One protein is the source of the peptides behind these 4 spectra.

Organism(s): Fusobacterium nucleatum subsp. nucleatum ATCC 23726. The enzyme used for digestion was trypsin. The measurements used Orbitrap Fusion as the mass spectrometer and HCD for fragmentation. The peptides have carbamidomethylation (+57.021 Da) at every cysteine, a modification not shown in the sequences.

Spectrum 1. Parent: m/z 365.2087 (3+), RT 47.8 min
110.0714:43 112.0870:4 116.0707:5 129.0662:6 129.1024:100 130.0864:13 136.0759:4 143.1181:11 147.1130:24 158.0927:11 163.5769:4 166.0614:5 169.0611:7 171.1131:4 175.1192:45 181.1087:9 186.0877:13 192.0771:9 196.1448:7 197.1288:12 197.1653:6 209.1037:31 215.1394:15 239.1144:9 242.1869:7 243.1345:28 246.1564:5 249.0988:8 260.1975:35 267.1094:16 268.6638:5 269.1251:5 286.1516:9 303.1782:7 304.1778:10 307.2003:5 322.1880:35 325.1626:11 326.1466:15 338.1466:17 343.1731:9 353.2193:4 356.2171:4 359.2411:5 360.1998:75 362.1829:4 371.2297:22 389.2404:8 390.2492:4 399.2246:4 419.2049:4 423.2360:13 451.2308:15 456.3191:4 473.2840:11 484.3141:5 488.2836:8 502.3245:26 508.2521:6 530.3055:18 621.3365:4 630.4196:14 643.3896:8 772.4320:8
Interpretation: LAHEIGLGQR (confidence 99%)
Assignments:
- Imm-H, 110.0714
- Imm-R-NH3, 112.0870
- y1-NH3, 158.0927
- y1, 175.1192
- y2-NH3, 286.1516
- y2, 303.1782
- b3-H2O, 304.1778
- b3, 322.1880
- internal AHE, 338.1466
- y3-NH3, 343.1731
- y3, 360.1998
- a4, 423.2360
- b4, 451.2308
- y4, 473.2840
- y5, 530.3055
- b6, 621.3365
- y6, 643.3896
- y7, 772.4320

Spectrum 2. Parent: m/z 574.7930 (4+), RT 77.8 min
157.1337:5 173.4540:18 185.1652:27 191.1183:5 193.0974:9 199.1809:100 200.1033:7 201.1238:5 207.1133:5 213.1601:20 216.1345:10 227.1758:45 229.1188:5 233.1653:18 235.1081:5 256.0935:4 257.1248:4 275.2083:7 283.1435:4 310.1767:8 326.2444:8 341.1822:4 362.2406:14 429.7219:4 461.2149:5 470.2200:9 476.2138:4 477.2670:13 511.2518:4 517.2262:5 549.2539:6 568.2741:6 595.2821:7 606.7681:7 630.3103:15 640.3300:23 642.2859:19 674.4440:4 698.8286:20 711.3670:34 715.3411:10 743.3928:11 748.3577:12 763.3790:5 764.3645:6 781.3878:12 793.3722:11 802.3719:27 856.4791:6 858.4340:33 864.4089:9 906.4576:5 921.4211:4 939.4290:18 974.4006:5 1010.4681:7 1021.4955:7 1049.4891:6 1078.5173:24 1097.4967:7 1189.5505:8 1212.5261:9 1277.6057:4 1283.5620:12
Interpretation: IIGDKTDLYAQGYFAYDSKK (confidence 99%)
Assignments:
- a2, 199.1809
- internal AQ, 200.1033
- internal DL-CO, 201.1238
- internal YA-CO, 207.1133
- internal SK, 216.1345
- b2, 227.1758
- internal DL, 229.1188
- internal YA, 235.1081
- internal AQG, 257.1248
- y2, 275.2083
- y3, 362.2406
- y7++, 429.7219
- y4, 477.2670
- y8++, 511.2518
- y10-NH3++, 595.2821
- y11-H2O++, 630.3103
- y5, 640.3300
- y6, 711.3670
- b7, 743.3928
- b8, 856.4791
- y7, 858.4340
- y8, 1021.4955
- y9, 1078.5173
- y10-NH3, 1189.5505
- y11, 1277.6057

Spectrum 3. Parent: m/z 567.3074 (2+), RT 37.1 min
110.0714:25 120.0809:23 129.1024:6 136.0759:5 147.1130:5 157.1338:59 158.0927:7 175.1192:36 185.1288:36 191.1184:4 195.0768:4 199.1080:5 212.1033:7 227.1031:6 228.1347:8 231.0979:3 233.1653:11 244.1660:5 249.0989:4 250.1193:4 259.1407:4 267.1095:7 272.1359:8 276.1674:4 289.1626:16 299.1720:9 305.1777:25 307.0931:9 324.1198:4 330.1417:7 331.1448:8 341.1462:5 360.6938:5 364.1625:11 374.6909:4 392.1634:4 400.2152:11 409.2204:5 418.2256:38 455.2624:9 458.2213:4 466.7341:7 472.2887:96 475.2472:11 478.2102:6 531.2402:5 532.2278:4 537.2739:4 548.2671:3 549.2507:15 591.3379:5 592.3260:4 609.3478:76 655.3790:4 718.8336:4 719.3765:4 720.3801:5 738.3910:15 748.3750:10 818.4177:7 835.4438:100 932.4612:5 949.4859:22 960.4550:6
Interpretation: ALNPEHPVTR (confidence 99%)
Assignments:
- Imm-H, 110.0714
- a2, 157.1338
- y1-NH3, 158.0927
- y1, 175.1192
- b2, 185.1288
- internal PE-CO, 199.1080
- internal NP, 212.1033
- internal PE, 227.1031
- internal LN, 228.1347
- internal EH-H2O, 249.0989
- y2-NH3, 259.1407
- internal EH, 267.1095
- y2, 276.1674
- b3, 299.1720
- y5++, 305.1777
- internal NPE, 341.1462
- y6-H2O++, 360.6938
- internal PEH, 364.1625
- y7-H2O++, 409.2204
- y7++, 418.2256
- y4-NH3, 455.2624
- y8-NH3++, 466.7341
- y4, 472.2887
- y8++, 475.2472
- y5-H2O, 591.3379
- y5-NH3, 592.3260
- y5, 609.3478
- y6-H2O, 720.3801
- y6, 738.3910
- y7-NH3, 818.4177
- y7, 835.4438
- y8-NH3, 932.4612
- y8, 949.4859

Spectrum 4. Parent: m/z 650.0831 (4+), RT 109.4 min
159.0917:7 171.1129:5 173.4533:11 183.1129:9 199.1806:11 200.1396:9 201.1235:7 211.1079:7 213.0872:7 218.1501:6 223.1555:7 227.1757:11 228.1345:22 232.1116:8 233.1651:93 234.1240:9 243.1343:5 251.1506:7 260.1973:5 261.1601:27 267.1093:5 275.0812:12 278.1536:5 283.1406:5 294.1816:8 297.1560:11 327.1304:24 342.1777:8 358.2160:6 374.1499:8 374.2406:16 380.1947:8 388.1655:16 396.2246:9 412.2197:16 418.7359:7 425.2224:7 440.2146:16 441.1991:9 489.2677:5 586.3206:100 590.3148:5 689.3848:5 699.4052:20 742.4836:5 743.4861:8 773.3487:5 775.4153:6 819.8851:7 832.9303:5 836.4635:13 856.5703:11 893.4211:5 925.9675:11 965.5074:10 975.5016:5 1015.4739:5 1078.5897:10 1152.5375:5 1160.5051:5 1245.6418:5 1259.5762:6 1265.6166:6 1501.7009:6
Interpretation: FLLNCVWDKDEVLEHIPDNIK (confidence 99%)
Assignments:
- Imm-W, 159.0917
- internal LL-CO, 199.1806
- internal LN-CO, 200.1396
- internal PD, 213.0872
- internal HI-CO, 223.1555
- internal LL, 227.1757
- internal LN, 228.1345
- a2, 233.1651
- internal LE, 243.1343
- internal HI, 251.1506
- y2, 260.1973
- b2, 261.1601
- internal EH, 267.1093
- internal NC, 275.0812
- internal PDN, 327.1304
- internal NCV, 374.1499
- b3, 374.2406
- internal LEH, 380.1947
- internal LNC, 388.1655
- y7++, 418.7359
- internal IPDN, 440.2146
- y4, 489.2677
- y5, 586.3206
- y6, 699.4052
- y13++, 775.4153
- y14++, 832.9303
- y7, 836.4635
- y15++, 925.9675
- y8, 965.5074
- y16++, 975.5016
- y9, 1078.5897

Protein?
Pyruvate synthase (nifJ, D5RDA3).

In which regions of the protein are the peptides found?
ALNPEHPVTR (209-218), IIGDKTDLYAQGYFAYDSKK (441-460), FLLNCVWDKDEVLEHIPDNIK (511-531), LAHEIGLGQR (549-558).

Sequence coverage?
Covered: 61 of 1190 residues = 5%.